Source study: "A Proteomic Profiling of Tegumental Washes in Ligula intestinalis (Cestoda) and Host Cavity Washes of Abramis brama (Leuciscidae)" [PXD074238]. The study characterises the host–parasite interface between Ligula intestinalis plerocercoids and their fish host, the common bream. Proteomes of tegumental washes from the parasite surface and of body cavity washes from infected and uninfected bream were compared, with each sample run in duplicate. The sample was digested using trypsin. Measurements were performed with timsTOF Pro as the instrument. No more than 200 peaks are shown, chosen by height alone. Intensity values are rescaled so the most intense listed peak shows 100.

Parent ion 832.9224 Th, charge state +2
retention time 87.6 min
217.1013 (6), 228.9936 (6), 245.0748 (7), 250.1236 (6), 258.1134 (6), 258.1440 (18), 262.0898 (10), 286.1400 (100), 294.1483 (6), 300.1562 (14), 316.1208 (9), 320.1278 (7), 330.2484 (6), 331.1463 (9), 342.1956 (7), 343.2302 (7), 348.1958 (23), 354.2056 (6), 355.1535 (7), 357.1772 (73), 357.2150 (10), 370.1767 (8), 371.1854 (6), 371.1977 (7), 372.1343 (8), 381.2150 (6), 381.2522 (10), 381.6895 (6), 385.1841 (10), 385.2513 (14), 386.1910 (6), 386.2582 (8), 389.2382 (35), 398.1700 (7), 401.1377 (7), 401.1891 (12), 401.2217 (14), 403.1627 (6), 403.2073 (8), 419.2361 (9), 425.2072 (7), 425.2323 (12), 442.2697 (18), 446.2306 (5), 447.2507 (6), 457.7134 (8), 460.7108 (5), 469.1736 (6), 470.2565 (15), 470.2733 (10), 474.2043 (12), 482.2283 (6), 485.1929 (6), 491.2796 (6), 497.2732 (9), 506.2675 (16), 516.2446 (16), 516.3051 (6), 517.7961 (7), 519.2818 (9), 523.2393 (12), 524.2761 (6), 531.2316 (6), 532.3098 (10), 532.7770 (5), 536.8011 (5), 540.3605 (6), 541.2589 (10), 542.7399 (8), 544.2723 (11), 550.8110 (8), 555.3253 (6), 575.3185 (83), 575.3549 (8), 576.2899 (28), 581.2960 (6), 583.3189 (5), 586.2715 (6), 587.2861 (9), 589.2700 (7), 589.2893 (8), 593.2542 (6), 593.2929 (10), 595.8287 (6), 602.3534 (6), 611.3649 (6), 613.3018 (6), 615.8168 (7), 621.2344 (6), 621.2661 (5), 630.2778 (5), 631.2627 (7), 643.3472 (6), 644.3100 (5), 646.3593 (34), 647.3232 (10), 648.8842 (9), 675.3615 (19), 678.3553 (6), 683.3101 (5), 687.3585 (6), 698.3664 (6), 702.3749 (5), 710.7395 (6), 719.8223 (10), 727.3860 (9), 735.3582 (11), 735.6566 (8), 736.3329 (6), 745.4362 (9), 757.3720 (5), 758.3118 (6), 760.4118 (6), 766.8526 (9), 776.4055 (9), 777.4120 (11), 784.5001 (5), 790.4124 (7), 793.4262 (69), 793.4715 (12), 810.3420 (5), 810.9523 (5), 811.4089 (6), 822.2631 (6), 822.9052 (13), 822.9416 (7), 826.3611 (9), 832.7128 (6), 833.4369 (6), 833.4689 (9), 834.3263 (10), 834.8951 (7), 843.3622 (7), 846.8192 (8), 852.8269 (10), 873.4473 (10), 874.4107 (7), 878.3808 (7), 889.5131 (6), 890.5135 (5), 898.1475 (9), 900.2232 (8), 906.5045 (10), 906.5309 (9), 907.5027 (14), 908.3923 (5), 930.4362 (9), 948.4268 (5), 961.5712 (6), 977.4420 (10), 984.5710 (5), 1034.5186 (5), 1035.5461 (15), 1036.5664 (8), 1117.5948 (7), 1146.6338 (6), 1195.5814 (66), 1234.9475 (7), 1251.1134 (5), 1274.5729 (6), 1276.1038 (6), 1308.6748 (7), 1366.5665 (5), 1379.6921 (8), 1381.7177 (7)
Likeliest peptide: DAVALC(cam)ELFAWLEK
Assignment confidence: very high, 99%
Alternative assignments: none found
Molecular formula: C77H117N17O22S
Intensity explained: 33%
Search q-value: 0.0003
Measured neutral mass: 1663.830 Da
Fragment ions: 286.1400 = b3; 575.3185 = y4; 357.1772 = b4; 793.4262 = y6; 1195.5814 = y9; 389.2382 = y3; 646.3593 = y5; 258.1440 = a3; 516.2446 = int LC(cam)EL; 1035.5461 = y8; 470.2565 = b5; 474.2043 = int ALC(cam)E; 906.5045 = y7; 776.4055 = y6-NH3; 1379.6921 = y11; 589.2893 = y9-H2O^2; 1308.6748 = y10; 403.1627 = int LC(cam)E